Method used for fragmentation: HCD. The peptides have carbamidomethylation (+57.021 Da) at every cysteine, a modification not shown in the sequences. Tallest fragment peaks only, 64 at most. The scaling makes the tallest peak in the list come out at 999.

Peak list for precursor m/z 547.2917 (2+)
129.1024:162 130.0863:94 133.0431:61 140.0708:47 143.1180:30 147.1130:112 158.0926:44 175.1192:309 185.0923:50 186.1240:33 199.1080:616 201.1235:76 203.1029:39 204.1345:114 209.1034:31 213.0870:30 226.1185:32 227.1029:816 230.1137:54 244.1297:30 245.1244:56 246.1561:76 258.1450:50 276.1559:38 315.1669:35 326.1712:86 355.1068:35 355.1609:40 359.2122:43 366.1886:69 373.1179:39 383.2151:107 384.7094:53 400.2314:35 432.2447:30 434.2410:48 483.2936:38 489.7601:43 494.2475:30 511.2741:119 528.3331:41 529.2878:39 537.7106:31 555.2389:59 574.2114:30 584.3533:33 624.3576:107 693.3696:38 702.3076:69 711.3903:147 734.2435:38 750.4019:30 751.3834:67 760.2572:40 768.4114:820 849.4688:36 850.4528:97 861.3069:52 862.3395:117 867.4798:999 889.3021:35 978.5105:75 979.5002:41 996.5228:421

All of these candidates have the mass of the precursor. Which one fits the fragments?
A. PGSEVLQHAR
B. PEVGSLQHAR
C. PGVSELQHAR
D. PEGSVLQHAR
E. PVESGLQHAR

Option B: PEVGSLQHAR.

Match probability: 99%
Labelled peaks: y8 = 867.4798, y7 = 768.4114, b2 = 227.1029, a2 = 199.1080, y9 = 996.5228, y1 = 175.1192, y6 = 711.3903, y4 = 511.2741, y5 = 624.3576, y3 = 383.2151, y8-NH3 = 850.4528, b3 = 326.1712, y2 = 246.1561, internal SL = 201.1235, y9-H2O = 978.5105, y3-NH3 = 366.1886, y7-NH3 = 751.3834, y7++ = 384.7094, internal GSL = 258.1450, y8++ = 434.2410, y1-NH3 = 158.0926, y9-H2O++ = 489.7601, y9-NH3 = 979.5002, y8-H2O = 849.4688, internal VGS-H2O = 226.1185, internal HA = 209.1034, y4-NH3 = 494.2475, internal VGS = 244.1297, y7-H2O = 750.4019